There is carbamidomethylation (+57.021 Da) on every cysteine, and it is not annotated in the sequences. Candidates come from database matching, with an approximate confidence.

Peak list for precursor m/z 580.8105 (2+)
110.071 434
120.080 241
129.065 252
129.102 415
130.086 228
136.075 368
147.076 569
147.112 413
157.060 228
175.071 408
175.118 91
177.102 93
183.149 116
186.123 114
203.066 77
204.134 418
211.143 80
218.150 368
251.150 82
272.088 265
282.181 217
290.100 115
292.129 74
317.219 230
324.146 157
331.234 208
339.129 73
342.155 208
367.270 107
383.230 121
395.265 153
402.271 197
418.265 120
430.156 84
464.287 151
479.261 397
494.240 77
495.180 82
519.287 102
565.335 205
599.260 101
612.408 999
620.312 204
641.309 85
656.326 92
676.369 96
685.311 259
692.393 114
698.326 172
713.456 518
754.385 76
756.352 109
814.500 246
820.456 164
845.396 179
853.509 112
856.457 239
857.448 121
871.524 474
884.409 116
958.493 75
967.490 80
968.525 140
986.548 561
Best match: SSDGTTPLAIAK (prob. 99%)
Mods: none; Precursor error: -1.7 ppm; Intensity explained: 52%; Bond coverage: 9 of 11; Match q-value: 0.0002; From protein: Ankyrin-1 (ANK1, P16157); Position in protein: 764-775; Protein's organism: Homo sapiens; Neutral mass: 1159.606 Da; Peptide ends: one end was not made by the enzyme; Order not fixed by the main ion series: P7-L8
Interpreted peaks:
110.071 434 ?
120.080 241 ?
129.065 252 ?
129.102 415 y1-H2O
130.086 228 y1-NH3
136.075 368 ?
147.076 569 a2
147.112 413 y1
157.060 228 b2-H2O
175.071 408 b2
175.118 91 ?
177.102 93 ?
183.149 116 internal-PL-CO
186.123 114 ?
203.066 77 internal-SD
204.134 418 ?
211.143 80 internal-PL
218.150 368 y2
251.150 82 ?
272.088 265 b3-H2O
282.181 217 internal-PLA
290.100 115 b3
292.129 74 ?
317.219 230 ?
324.146 157 ?
331.234 208 y3
339.129 73 ?
342.155 208 ?
367.270 107 ?
383.230 121 internal-TPLA
395.265 153 internal-PLAI
402.271 197 y4
418.265 120 ?
430.156 84 b5-H2O
464.287 151 ?
479.261 397 ?
494.240 77 ?
495.180 82 ?
519.287 102 ?
565.335 205 ?
599.260 101 ?
612.408 999 y6
620.312 204 ?
641.309 85 ?
656.326 92 ?
676.369 96 ?
685.311 259 ?
692.393 114 ?
698.326 172 ?
713.456 518 y7
754.385 76 ?
756.352 109 ?
814.500 246 y8
820.456 164 ?
845.396 179 ?
853.509 112 y9-H2O
856.457 239 ?
857.448 121 ?
871.524 474 y9
884.409 116 ?
958.493 75 ?
967.490 80 ?
968.525 140 ?
986.548 561 y10

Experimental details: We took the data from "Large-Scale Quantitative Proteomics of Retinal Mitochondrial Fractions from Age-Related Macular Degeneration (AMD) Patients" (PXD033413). Biological source: Homo sapiens. The sample: material: retinal pigment epithelium, organelle-enriched fraction; clinical group: early AMD (Minnesota Grading System stage 2). Digestion enzyme: trypsin. Data acquired on Orbitrap Fusion Lumos.